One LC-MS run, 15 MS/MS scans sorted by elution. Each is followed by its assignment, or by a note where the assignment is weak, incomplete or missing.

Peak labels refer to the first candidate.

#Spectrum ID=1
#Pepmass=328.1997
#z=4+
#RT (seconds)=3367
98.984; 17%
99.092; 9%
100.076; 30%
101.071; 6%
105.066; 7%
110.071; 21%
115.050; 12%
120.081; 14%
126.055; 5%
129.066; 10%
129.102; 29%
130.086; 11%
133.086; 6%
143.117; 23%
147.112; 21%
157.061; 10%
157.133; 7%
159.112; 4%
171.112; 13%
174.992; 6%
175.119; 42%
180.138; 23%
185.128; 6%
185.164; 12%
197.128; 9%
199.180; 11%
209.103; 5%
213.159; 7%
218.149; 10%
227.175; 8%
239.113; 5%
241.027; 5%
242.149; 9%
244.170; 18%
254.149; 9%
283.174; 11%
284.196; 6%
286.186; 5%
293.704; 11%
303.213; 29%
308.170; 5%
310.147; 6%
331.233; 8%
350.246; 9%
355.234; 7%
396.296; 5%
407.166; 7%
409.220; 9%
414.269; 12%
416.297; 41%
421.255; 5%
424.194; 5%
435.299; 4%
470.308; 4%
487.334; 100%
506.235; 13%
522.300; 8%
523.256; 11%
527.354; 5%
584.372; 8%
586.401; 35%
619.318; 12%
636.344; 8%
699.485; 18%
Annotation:
m/z 175.119: y1
m/z 303.213: y2
m/z 416.297: y3
m/z 487.334: y4
m/z 244.170: y4++
m/z 586.401: y5
m/z 293.704: y5++
m/z 699.485: y6
m/z 350.246: y6++
m/z 435.299: y8++
m/z 286.186: y2-NH3
m/z 470.308: y4-NH3
m/z 284.196: internal AVL
m/z 308.170: internal HAV
m/z 310.147: internal THA
m/z 409.220: internal THAV
m/z 421.255: internal HAVL
m/z 424.194: internal NTHA
m/z 110.071: imm H
Possible sequences: {"SNTHAVLVALKR at M+1": "fairly confident, 90%"}
Chemical formula: C57H101N19O16
Monoisotopic mass: 1307.7674 Da
Order taken from the database: S1-H4, A5-V6

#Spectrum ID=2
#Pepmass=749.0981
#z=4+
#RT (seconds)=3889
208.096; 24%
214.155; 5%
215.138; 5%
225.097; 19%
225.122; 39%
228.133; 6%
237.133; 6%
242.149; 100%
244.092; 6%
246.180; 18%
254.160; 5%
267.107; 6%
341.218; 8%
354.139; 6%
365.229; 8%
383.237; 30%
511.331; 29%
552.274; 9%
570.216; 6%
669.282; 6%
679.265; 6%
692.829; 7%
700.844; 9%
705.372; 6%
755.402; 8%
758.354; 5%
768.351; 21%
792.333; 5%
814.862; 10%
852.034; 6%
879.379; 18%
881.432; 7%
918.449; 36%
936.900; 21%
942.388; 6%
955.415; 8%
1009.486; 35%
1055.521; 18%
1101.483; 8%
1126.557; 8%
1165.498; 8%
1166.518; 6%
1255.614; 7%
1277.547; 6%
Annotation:
m/z 246.180: y2
m/z 383.237: y3
m/z 511.331: y4
m/z 755.402: y6
m/z 1055.521: y8
m/z 1126.557: y9
m/z 1255.614: y10
m/z 692.829: y11++
m/z 814.862: y13++
m/z 879.379: y14++
m/z 1165.498: y19++
m/z 1277.547: y21++
m/z 852.034: y21+++
m/z 242.149: b2
m/z 341.218: b3
m/z 1009.486: b9
m/z 365.229: y3-H2O
m/z 225.122: b2-NH3
m/z 214.155: a2
m/z 225.097: internal SH
m/z 228.133: internal QV
m/z 237.133: internal HV
m/z 244.092: internal NE
m/z 267.107: internal HE
m/z 354.139: internal SHE
Possible sequences: {"LQVVSHETDINEDEEEAHYEDKHVK": "confident, 99%"}
Chemical formula: C127H193N35O49
Monoisotopic mass: 2992.3686 Da
Precursor error: -1.8 ppm
Protein: Lysine-specific permease (LYP1, P32487)
Order taken from the database: L1-Q2, S5-H6, E7-D9, I10-N11, D13-E14, H18-Y19, E20-D21, V24-K25

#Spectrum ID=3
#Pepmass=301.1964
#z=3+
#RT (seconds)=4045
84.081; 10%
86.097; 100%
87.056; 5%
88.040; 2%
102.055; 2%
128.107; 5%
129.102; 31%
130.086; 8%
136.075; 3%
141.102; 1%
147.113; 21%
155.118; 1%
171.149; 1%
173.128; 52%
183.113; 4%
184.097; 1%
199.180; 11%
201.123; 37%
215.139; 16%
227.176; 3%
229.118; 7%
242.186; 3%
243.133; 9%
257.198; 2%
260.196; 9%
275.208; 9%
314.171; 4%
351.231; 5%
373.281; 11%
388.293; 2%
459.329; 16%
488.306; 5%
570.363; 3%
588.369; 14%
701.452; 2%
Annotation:
m/z 147.113: y1
m/z 275.208: y2
m/z 388.293: y3
m/z 459.329: y4
m/z 588.369: y5
m/z 701.452: y6
m/z 351.231: y6++
m/z 201.123: b2
m/z 129.102: y1-H2O
m/z 130.086: y1-NH3
m/z 257.198: y2-H2O
m/z 570.363: y5-H2O
m/z 183.113: b2-H2O
m/z 173.128: a2
m/z 199.180: internal IL-CO
m/z 215.139: internal LE-CO
m/z 227.176: internal IL
m/z 242.186: internal IK
m/z 243.133: internal LE
m/z 314.171: internal LEA
m/z 84.081: imm K-NH3
m/z 86.097: imm L/I
m/z 102.055: imm E
Possible sequences: {"SILEAIKK": "confident, 98%"}
Chemical formula: C41H76N10O12
Monoisotopic mass: 900.5644 Da
Precursor error: +3.3 ppm
Protein: NADPH-dependent aldehyde reductase ARI1 (ARI1, P53111)
Order taken from the database: S1-I2

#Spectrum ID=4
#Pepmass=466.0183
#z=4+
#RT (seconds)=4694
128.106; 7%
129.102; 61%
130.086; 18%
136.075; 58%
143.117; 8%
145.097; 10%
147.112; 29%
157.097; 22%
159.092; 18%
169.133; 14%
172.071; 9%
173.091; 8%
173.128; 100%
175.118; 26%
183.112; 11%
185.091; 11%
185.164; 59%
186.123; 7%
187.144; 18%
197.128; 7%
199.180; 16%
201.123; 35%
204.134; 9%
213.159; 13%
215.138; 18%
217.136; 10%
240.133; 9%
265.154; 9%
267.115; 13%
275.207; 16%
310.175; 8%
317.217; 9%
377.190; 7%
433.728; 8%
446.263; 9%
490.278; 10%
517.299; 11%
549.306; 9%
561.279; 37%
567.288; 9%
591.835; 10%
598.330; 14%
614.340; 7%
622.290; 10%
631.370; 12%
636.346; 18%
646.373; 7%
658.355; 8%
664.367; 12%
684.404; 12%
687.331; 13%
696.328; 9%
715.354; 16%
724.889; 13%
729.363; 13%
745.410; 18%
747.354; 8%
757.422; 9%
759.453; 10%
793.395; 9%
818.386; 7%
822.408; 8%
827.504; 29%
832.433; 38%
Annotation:
m/z 147.112: y1
m/z 275.207: y2
m/z 631.370: y5
m/z 827.504: y7
m/z 724.889: y12++
m/z 213.159: b2
m/z 129.102: y1-H2O
m/z 130.086: y1-NH3
m/z 614.340: y5-NH3
m/z 185.164: a2
Possible sequences: {"VISLEINHQPVQEVKK": "fairly confident, 85%"}
Chemical formula: C83H141N23O25
Monoisotopic mass: 1860.0469 Da
Precursor error: -1.5 ppm
Protein: Eukaryotic translation initiation factor 5B (FUN12, P39730)
Order taken from the database: V1-I2, S3-L4, E5-Q9, P10-V11, Q12-V14
Another precursor seems to contribute: EKNEAYFAELGK/3 at m/z 466.90, with y2 204.134, y3 317.217, y4 446.263, y5 517.299, y6 664.367

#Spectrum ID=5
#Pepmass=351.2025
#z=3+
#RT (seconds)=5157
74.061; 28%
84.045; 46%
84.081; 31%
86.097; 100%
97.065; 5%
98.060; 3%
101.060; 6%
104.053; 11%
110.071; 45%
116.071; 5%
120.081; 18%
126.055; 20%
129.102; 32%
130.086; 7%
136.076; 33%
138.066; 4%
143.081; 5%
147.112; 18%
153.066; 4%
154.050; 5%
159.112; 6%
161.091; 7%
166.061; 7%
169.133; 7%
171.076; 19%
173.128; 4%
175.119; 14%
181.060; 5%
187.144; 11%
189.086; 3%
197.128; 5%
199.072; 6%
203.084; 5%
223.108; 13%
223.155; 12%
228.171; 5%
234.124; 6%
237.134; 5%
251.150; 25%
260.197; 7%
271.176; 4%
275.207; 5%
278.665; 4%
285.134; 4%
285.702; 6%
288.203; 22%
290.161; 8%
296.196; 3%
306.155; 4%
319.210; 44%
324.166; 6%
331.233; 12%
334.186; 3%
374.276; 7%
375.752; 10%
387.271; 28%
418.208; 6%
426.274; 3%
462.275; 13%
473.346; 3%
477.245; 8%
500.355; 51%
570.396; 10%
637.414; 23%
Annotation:
m/z 147.112: y1
m/z 74.061: y1++
m/z 260.197: y2
m/z 331.233: y3
m/z 462.275: y4
m/z 477.245: b5
m/z 129.102: y1-H2O
m/z 130.086: y1-NH3
m/z 84.081: imm K-NH3
m/z 86.097: imm L/I
m/z 104.053: imm M
m/z 120.081: imm F
Possible sequences: {"SKGGFIMALK": "leaning, 65%"}

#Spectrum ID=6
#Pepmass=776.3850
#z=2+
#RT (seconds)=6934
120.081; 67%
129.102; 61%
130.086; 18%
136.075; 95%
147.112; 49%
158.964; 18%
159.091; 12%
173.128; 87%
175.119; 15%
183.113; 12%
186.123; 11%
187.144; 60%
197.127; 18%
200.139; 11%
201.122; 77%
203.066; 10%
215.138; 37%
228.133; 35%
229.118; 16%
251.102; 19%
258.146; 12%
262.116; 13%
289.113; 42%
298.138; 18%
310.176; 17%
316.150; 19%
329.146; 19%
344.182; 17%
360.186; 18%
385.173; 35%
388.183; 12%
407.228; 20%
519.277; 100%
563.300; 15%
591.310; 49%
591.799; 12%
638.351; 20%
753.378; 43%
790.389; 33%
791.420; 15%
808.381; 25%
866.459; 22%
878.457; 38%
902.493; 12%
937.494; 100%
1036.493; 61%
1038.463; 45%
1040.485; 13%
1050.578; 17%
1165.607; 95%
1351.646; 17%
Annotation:
m/z 147.112: y1
m/z 563.300: y5
m/z 808.381: y7
m/z 1036.493: y9
m/z 1351.646: y12
m/z 201.122: b2
m/z 316.150: b3
m/z 129.102: y1-H2O
m/z 130.086: y1-NH3
m/z 258.146: y2-H2O
m/z 183.113: b2-H2O
m/z 298.138: b3-H2O
m/z 385.173: b4-H2O
m/z 173.128: a2
m/z 289.113: internal NSS
Possible sequences: {"SLDSLVEMNSSLEK": "fairly confident, 85%"}
Chemical formula: C64H110N16O26S
Monoisotopic mass: 1550.7498 Da
Precursor error: +3.6 ppm
Protein: E3 ubiquitin-protein ligase BRE1 (BRE1, Q07457)
Order taken from the database: S1-L2, S4-L5, V6-E7, M8-N9, S10-E13

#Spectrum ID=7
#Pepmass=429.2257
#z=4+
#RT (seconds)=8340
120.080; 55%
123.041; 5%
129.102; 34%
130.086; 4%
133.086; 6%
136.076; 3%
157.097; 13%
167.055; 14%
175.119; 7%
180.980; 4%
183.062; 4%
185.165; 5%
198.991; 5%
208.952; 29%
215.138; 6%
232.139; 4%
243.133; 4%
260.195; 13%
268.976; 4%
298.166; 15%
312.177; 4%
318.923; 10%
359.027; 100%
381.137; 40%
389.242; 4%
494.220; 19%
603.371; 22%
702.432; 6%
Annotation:
m/z 175.119: y1
m/z 232.139: y2
m/z 381.137: y3
m/z 494.220: y4
m/z 120.080: imm F
Possible sequences: {"KAASKPFLETFIC(+45.99)GR": "fairly confident, 90%"}
Chemical formula: C77H124N20O20S2
Monoisotopic mass: 1712.8742 Da
Precursor error: -0.3 ppm
Protein: Ran GTPase-activating protein 1 (RNA1, P11745)
Order taken from the database: K1-F11

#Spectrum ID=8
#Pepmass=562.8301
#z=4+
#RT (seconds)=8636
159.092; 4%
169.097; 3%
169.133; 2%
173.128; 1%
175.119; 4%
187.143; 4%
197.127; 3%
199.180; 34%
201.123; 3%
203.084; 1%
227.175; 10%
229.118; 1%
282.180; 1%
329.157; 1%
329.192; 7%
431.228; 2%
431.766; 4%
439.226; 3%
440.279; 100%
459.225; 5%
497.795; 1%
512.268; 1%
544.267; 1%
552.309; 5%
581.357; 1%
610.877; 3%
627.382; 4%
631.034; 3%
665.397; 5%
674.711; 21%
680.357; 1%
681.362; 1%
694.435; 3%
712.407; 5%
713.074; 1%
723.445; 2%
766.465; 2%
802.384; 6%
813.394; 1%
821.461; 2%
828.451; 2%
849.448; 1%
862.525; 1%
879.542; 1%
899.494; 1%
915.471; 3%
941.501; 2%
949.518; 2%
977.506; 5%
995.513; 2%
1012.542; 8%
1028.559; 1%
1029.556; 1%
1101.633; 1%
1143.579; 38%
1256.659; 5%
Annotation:
m/z 175.119: y1
m/z 329.192: y3
m/z 879.542: y8
m/z 440.279: y8++
m/z 497.795: y9++
m/z 610.877: y11++
m/z 631.034: y17+++
m/z 674.711: y18+++
m/z 712.407: y19+++
m/z 227.175: b2
m/z 1028.559: b9
m/z 581.357: y5-NH3
m/z 694.435: y6-NH3
m/z 862.525: y8-NH3
m/z 431.766: y8-NH3++
m/z 199.180: a2
m/z 169.097: internal PA
m/z 201.123: internal LD-CO
m/z 203.084: internal MA
m/z 229.118: internal LD
m/z 282.180: internal PAL
m/z 1029.556: b9 iso1
Possible sequences: {"IIMATNRLDILDPALLRPGR": "fairly confident, 90%"}
Chemical formula: C99H174N30O27S
Monoisotopic mass: 2247.2885 Da
Precursor error: +1.2 ppm
Protein: 26S proteasome regulatory subunit 8 homolog (RPT6, Q01939)
Order taken from the database: A4-D9, P13-R17, P18-G19

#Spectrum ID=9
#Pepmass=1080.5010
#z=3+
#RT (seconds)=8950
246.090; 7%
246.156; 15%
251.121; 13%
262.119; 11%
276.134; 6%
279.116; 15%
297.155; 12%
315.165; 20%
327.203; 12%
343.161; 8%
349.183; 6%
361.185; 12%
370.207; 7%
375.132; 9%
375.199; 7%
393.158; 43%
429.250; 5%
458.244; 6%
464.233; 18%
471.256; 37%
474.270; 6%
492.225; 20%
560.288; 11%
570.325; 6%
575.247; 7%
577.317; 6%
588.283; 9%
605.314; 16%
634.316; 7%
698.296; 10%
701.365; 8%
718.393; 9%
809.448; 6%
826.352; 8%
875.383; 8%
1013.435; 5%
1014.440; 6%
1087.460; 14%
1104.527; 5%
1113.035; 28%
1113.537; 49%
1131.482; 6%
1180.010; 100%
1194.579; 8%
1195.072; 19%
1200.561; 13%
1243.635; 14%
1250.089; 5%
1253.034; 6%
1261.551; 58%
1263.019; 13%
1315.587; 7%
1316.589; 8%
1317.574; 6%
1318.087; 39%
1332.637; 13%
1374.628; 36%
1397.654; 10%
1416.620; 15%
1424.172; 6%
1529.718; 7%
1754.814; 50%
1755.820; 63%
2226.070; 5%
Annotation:
m/z 246.156: y2
m/z 375.199: y3
m/z 875.383: y8
m/z 1243.635: y11
m/z 1131.482: y19++
m/z 1180.010: y20++
m/z 1261.551: y21++
m/z 1318.087: y22++
m/z 1374.628: y23++
m/z 1424.172: y24++
m/z 279.116: b2
m/z 393.158: b3
m/z 492.225: b4
m/z 605.314: b5
m/z 718.393: b6
m/z 1253.034: y21-NH3++
m/z 588.283: b5-NH3
m/z 701.365: b6-NH3
m/z 251.121: a2
m/z 464.233: a4
m/z 577.317: a5
m/z 262.119: internal FN
m/z 327.203: internal NVL
m/z 361.185: internal FNV
m/z 474.270: internal FNVL
Possible sequences: {"MFNVLLYPEEEEEEEDVIRGGEQEEAR": "fairly confident, 90%"}
Chemical formula: C138H211N35O53S
Monoisotopic mass: 3238.4612 Da
Precursor error: +6.2 ppm
Protein: UBA domain-containing protein RUP1 (RUP1, Q12242)
Order taken from the database: M1-F2, E9-D16, V17-R19, G20-E24, A26-R27

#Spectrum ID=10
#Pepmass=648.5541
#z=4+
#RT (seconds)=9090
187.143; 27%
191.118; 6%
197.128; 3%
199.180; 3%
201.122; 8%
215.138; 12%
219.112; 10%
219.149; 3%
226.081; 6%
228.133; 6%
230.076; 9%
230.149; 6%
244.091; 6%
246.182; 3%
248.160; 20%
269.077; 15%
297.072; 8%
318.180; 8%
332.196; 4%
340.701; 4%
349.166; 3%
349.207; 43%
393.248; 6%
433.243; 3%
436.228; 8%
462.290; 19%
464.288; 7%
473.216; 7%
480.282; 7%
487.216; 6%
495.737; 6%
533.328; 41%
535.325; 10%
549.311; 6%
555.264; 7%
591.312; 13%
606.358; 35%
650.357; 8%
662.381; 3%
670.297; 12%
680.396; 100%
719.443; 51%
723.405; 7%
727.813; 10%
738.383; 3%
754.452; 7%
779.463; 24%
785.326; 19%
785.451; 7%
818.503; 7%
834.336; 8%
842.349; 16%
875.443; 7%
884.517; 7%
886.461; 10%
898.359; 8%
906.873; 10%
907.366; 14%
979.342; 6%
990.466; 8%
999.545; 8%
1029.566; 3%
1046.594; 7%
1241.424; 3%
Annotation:
m/z 248.160: y2
m/z 349.207: y3
m/z 462.290: y4
m/z 533.328: y5
m/z 680.396: y6
m/z 340.701: y6++
m/z 779.463: y7
m/z 591.312: b5
m/z 738.383: b6
m/z 875.443: b7
m/z 990.466: b8
m/z 495.737: b8++
m/z 670.297: b11++
m/z 727.813: b12++
m/z 785.326: b13++
m/z 842.349: b14++
m/z 906.873: b15++
m/z 230.149: y2-H2O
m/z 662.381: y6-H2O
m/z 898.359: b15-NH3++
m/z 187.143: internal IT-CO
m/z 191.118: internal FA-CO
m/z 197.128: internal IT-H2O
m/z 201.122: internal SI
m/z 215.138: internal IT
m/z 219.112: internal FA
m/z 226.081: internal NE-H2O
m/z 230.076: internal DN
m/z 244.091: internal NE
m/z 318.180: internal VFA
m/z 332.196: internal FAI
m/z 433.243: internal FAIT
Possible sequences: {"KSIFDFHDFSDDDNEVFAITTK": "confident, 99%"}
Chemical formula: C117H167N27O40
Monoisotopic mass: 2590.1864 Da
Precursor error: +0.4 ppm
Protein: Protein phosphatase 2C homolog 3 (PTC3, P34221)
Order taken from the database: K1-D5, F9-D11, T21-K22

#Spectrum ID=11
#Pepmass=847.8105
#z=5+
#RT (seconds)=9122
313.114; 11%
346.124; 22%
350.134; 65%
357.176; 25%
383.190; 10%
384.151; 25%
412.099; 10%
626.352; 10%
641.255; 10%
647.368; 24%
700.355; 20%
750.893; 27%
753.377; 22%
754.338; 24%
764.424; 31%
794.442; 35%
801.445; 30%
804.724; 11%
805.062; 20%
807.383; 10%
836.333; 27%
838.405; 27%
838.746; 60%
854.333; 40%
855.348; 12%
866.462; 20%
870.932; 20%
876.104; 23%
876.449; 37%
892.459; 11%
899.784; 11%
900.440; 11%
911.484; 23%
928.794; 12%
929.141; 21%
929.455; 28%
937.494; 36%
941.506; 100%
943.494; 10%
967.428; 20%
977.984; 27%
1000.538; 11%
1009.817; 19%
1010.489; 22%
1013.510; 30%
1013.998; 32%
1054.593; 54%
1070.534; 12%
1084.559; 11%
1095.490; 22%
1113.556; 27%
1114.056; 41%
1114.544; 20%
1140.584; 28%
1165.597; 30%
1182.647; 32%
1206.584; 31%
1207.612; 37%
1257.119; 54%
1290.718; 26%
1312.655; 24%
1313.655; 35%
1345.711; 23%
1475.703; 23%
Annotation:
m/z 764.424: y7
m/z 911.484: y8
m/z 1140.584: y10
m/z 1312.655: y12
m/z 1475.703: y13
m/z 870.932: y15++
m/z 977.984: y17++
m/z 1013.510: y18++
m/z 1113.556: y20++
m/z 1206.584: y22++
m/z 804.724: y22+++
m/z 1257.119: y23++
m/z 838.405: y23+++
m/z 1313.655: y24++
m/z 876.104: y24+++
m/z 899.784: y25+++
m/z 928.794: y26+++
m/z 1009.817: y28+++
m/z 854.333: b7
m/z 967.428: b8
m/z 1095.490: b9
m/z 836.333: b7-H2O
m/z 346.124: internal TED
m/z 357.176: internal QID
m/z 412.099: internal DC(+45.99)F
m/z 805.062: y22+++ iso1
m/z 838.746: y23+++ iso1
m/z 1114.056: y20++ iso1
Possible sequences: {"IVTEDC(+45.99)FLQIDQSAITGESLAVDKHYGDQTFSSSTVKR": "fairly confident, 90%"}
Chemical formula: C182H288N48O64S2
Monoisotopic mass: 4234.0198 Da
Precursor error: -0.9 ppm
Protein: Plasma membrane ATPase 1 (PMA1, P05030)
Order taken from the database: I1-F7, D11-Q12, G17-E18, S19-L20, V22-D23, K24-H25, G27-D28, Q29-T30, S32-R38

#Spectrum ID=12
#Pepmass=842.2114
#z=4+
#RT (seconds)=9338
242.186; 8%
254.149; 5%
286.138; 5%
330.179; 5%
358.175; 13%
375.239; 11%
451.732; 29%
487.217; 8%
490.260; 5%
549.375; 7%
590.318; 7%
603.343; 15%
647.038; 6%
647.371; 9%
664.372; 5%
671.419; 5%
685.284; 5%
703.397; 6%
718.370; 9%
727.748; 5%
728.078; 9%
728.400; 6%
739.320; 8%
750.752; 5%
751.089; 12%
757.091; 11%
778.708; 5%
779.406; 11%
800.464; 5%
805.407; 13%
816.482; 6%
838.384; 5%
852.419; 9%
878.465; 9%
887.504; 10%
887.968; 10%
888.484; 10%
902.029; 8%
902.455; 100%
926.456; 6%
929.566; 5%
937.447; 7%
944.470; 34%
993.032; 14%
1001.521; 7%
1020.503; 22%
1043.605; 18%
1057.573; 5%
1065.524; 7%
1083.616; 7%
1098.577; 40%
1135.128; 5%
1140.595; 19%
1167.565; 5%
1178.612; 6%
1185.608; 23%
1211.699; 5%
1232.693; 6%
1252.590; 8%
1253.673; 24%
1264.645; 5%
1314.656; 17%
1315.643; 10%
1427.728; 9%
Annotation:
m/z 490.260: y4
m/z 603.343: y5
m/z 718.370: y6
m/z 805.407: y7
m/z 902.455: y8
m/z 451.732: y8++
m/z 1001.521: y9
m/z 1098.577: y10
m/z 1185.608: y11
m/z 1314.656: y12
m/z 1427.728: y13
m/z 887.968: y16++
m/z 993.032: y18++
m/z 358.175: b3
m/z 487.217: b4
m/z 944.470: b8
m/z 1140.595: b10
m/z 1253.673: b11
m/z 647.038: b17+++
m/z 727.748: b19+++
m/z 1232.693: b22++
m/z 685.284: b6-H2O
m/z 926.456: b8-H2O
m/z 330.179: a3
m/z 242.186: internal KL
m/z 671.419: internal PLPLHL
m/z 647.371: b17+++ iso1
m/z 728.078: b19+++ iso1
Possible sequences: {"(-17.03)-QFVESEKLPVIKPLPLHLESPVPSDIDISR": "confident, 99%"}
Chemical formula: C155H249N37O46
Monoisotopic mass: 3364.8282 Da
Precursor error: -3.5 ppm
Protein: C-1-tetrahydrofolate synthase, mitochondrial (MIS1, P09440)
Order taken from the database: Q1-V3, S5-L8, P9-V10, P13-L14, P15-H17, D27-R30

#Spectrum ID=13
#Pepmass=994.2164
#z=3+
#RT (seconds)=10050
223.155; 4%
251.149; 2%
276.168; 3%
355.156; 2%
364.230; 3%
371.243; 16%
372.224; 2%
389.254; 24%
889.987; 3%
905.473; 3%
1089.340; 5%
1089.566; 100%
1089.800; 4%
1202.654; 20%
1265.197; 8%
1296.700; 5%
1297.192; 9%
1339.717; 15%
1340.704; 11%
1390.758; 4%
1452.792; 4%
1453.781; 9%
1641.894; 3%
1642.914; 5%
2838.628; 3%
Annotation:
m/z 905.473: y8
m/z 1089.566: y10
m/z 1202.654: y11
m/z 1339.717: y12
m/z 1452.792: y13
m/z 1296.700: y24++
m/z 276.168: b2
m/z 389.254: b3
m/z 889.987: b16++
m/z 371.243: b3-H2O
m/z 372.224: b3-NH3
m/z 223.155: internal LH-CO
m/z 251.149: internal LH
m/z 1297.192: y24++ iso1
Possible sequences: {"KFLPAADALLEM(+15.99)IVLHLPSPVTAQAYR": "fairly confident, 90%"}
Chemical formula: C138H222N34O37S
Monoisotopic mass: 2979.6256 Da
Precursor error: +0.6 ppm
Protein: Elongation factor 2 (EFT1, P32324)
Order taken from the database: K1-F2, P4-V14, P18-S19, P20-R27

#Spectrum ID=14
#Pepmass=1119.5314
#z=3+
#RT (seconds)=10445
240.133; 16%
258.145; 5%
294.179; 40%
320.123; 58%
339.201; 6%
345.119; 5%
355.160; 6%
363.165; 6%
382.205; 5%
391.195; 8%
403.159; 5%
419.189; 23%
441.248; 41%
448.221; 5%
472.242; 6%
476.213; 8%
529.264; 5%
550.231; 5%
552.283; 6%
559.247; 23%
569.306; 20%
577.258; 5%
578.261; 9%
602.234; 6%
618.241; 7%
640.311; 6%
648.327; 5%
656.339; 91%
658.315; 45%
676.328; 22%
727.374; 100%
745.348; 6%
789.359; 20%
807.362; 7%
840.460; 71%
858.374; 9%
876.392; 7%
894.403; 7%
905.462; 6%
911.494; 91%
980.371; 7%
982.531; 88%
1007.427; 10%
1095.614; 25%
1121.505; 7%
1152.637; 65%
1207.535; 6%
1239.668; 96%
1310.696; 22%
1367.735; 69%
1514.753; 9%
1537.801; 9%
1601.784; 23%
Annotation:
m/z 294.179: y2
m/z 441.248: y3
m/z 569.306: y4
m/z 656.339: y5
m/z 727.374: y6
m/z 840.460: y7
m/z 911.494: y8
m/z 982.531: y9
m/z 1095.614: y10
m/z 1152.637: y11
m/z 1239.668: y12
m/z 1310.696: y13
m/z 1367.735: y14
m/z 1514.753: y15
m/z 1601.784: y16
m/z 320.123: b3
m/z 419.189: b4
m/z 476.213: b5
m/z 577.258: b6
m/z 676.328: b7
m/z 807.362: b8
m/z 894.403: b9
m/z 552.283: y4-NH3
m/z 1537.801: y16-CH4SO
m/z 559.247: b6-H2O
m/z 658.315: b7-H2O
m/z 789.359: b8-H2O
m/z 876.392: b9-H2O
m/z 1007.427: b10-H2O
m/z 1207.535: b12-H2O
m/z 391.195: a4
m/z 448.221: a5
m/z 240.133: internal VGT-H2O
m/z 258.145: internal VGT
m/z 363.165: internal SQF
Possible sequences: {"GFDVGTVMSMLSGSGGGSQSM(+15.99)GASGLAALASQFFK": "fairly confident, 90%"}
Chemical formula: C143H226N38O49S3
Monoisotopic mass: 3355.5523 Da
Precursor error: +6.0 ppm
Protein: [PIN+] prion protein RNQ1 (RNQ1, P25367)
Order taken from the database: G1-D3, M10-Q19, F34-K35

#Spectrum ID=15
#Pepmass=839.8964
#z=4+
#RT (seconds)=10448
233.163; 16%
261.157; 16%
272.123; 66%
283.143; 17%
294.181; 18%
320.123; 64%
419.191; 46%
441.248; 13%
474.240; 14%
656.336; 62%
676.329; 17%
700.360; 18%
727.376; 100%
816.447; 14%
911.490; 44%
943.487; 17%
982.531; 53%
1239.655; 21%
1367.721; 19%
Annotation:
m/z 294.181: y2
m/z 441.248: y3
m/z 656.336: y5
m/z 727.376: y6
m/z 911.490: y8
m/z 982.531: y9
m/z 1239.655: y12
m/z 1367.721: y14
m/z 320.123: b3
m/z 419.191: b4
m/z 676.329: b7
m/z 272.123: internal DVG
Possible sequences: {"GFDVGTVMSM(+15.99)LSGSGGGSQSMGASGLAALASQFFK": "doubtful, 35%", "GFDVGTVMSMLSGSGGGSQSM(+15.99)GASGLAALASQFFK": "doubtful, 30%", "GFDVGTVM(+15.99)SMLSGSGGGSQSMGASGLAALASQFFK": "doubtful, 25%"}
Protein: [PIN+] prion protein RNQ1 (RNQ1, P25367)

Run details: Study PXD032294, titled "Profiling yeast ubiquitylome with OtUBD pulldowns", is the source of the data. Organism of origin: Saccharomyces cerevisiae. The peptides come from proteins digested with trypsin. Instrument | Q Exactive.